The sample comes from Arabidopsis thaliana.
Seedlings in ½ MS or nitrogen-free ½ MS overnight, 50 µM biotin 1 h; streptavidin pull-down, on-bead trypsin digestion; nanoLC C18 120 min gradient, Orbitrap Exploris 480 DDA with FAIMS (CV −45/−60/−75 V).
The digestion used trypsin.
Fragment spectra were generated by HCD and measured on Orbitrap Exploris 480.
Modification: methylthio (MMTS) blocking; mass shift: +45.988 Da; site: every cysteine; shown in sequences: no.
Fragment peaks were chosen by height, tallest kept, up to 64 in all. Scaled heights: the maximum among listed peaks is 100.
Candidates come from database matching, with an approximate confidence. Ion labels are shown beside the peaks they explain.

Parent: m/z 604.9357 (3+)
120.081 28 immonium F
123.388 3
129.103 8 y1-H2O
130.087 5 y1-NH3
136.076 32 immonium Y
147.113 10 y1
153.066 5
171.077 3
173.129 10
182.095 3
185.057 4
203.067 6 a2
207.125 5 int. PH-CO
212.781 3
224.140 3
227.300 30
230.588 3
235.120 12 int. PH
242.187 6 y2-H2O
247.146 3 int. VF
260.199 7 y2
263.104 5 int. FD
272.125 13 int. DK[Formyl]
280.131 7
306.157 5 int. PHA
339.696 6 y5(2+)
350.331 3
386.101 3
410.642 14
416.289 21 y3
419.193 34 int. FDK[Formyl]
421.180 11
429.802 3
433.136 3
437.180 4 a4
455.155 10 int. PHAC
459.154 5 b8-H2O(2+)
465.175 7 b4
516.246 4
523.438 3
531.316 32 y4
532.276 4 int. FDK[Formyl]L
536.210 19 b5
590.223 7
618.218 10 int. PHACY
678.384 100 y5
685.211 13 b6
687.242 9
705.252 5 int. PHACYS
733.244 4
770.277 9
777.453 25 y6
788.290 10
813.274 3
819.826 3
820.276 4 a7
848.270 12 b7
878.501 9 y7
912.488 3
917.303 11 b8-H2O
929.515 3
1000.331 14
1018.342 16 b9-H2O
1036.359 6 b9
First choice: DDPHACYSTVFDK[Formyl]LK (0.90)
Chemical formula: C79H117N19O26S2
Mass error: -0.3 ppm
Protein's organism: Bos taurus
Neutral mass: 1811.785 Da
Order not fixed by the main ion series: D1-H4